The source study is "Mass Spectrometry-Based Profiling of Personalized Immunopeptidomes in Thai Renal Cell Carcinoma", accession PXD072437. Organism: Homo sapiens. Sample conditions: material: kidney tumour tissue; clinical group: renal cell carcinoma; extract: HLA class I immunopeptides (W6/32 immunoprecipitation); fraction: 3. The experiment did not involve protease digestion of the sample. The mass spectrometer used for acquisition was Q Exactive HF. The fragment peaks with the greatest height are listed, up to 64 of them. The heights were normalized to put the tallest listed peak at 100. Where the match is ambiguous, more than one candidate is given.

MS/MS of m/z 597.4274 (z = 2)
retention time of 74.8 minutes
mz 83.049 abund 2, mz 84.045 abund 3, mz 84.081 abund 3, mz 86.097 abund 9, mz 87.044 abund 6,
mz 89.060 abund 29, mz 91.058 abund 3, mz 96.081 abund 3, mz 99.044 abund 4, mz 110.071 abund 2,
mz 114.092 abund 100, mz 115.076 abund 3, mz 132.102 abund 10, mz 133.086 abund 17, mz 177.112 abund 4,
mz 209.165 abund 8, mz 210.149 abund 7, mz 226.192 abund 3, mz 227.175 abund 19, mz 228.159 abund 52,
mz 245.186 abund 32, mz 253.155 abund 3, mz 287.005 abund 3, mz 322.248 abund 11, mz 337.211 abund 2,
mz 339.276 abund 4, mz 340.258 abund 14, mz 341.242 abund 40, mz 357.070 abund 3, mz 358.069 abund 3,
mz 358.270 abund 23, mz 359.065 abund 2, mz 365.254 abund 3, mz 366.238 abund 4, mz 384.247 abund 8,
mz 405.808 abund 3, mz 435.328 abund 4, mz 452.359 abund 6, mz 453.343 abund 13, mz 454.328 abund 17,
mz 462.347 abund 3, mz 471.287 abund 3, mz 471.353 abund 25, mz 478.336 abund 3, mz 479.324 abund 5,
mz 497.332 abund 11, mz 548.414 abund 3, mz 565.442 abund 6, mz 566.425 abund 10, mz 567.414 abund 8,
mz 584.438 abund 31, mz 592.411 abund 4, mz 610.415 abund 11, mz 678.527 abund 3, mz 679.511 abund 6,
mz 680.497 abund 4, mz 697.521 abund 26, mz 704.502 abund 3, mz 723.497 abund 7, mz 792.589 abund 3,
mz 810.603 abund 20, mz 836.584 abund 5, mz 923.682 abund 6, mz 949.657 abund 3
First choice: ALRRLLLLLL 99%
Elemental formula: C57H108N16O11 | Calculated mass: 1192.8383 Da | Share of listed intensity explained: 50% | Protein: Protein shisa-6 (SHISA6, Q6ZSJ9) | Residues whose order the peaks leave open: A1-R4
Fragment assignments:
immonium L/I	86.097
y1-H2O	114.092
y1	132.102
y2-H2O	227.175
y2	245.186
y3-H2O	340.258
y3	358.270
y4-H2O	453.343
y4	471.353
b4-H2O	479.324
b4	497.332
y5	584.438
b5-H2O	592.411
b5	610.415
y6	697.521
b6	723.497
b7	836.584
b8	949.657